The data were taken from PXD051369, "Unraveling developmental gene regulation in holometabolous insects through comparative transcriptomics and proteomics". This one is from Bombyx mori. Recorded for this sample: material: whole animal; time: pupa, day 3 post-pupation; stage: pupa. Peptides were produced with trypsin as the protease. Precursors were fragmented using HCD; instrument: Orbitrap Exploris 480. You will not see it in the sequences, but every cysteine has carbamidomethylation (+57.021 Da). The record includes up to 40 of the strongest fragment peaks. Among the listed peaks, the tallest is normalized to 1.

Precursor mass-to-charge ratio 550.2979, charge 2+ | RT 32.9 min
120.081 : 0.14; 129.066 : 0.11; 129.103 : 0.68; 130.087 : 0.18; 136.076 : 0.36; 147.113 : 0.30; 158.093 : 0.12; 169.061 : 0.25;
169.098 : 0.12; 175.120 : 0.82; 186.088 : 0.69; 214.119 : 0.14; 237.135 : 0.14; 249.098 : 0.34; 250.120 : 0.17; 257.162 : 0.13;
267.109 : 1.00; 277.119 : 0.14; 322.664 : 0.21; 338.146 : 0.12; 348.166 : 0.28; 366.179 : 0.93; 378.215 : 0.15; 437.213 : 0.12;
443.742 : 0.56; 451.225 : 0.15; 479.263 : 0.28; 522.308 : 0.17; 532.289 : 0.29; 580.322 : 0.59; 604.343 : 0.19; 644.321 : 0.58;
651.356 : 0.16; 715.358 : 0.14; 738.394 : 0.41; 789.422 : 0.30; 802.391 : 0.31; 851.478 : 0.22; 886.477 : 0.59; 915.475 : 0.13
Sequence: VNPGQSQITR
Probability correct: 90%
Mods: none; Formula: C45H78N16O16; Calculated monoisotopic mass: 1098.5782 Da; Precursor mass error: +2.8 ppm; Explained intensity: 21%; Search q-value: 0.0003; Precursor neutral mass: 1098.581 Da; Residues the ladder does not order: V1-N2, G4-Q5, S6-T9
Peak labels:
- y1+, 175.12
- y8+, 886.48
- y8++, 443.74
- y7+, 789.42
- y5+, 604.34
- b2+, 214.12
- y1-NH3+, 158.09